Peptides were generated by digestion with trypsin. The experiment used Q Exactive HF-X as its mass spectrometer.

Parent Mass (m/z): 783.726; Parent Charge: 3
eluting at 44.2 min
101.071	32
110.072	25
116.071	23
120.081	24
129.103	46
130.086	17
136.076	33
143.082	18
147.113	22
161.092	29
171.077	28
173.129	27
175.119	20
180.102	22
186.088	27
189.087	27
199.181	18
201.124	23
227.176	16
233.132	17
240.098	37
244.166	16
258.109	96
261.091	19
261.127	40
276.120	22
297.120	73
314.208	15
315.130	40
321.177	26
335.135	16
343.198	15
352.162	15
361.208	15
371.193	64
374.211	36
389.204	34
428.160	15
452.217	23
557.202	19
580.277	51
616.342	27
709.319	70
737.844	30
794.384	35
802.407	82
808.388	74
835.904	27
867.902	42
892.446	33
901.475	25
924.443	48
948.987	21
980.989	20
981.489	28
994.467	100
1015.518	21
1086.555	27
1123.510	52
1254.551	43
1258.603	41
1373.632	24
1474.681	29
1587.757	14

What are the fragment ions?
147.113 [y1 +K] | 616.342 [y5] | 802.407 [y7 +GE] | 901.475 [y8 +V] | 1015.518 [y9 +N] | 1086.555 [y10 +A] | 1258.603 [y12 +GD] | 1373.632 [y13 +D] | 1474.681 [y14 +T] | 737.844 [y14++] | 1587.757 [y15 +L] | 794.384 [y15++] | 867.902 [y16++ +M(+15.99)] | 924.443 [y17++ +I] | 980.989 [y18++ +I] | 189.087 [b2 +ST] | 276.120 [b3 +S] | 389.204 [b4 +I] | 129.103 [y1-H2O] | 130.086 [y1-NH3] | 835.904 [y16-CH4SO++] | 892.446 [y17-CH4SO++] | 948.987 [y18-CH4SO++] | 171.077 [b2-H2O] | 258.109 [b3-H2O] | 371.193 [b4-H2O] | 161.092 [a2] | 361.208 [a4] | 314.208 [internal-SII] | 374.211 [internal-IIM(+15.99)] | 981.489 [y18++ isotope]

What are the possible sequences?
STSIIIM(+15.99)LTDGDANVGESRPEK
Confidence in the match: very strong, 99%
Runners-up: none in contention

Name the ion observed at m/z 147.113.
That peak, m/z 147.113, is y1: the last residue (K), charge 1+.

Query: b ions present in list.
b2, b3 and b4.

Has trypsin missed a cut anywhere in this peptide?
No.

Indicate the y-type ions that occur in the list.
y1, y5, y7, y8, y9, y10, y12, y13, y14, y15, y16, y17 and y18.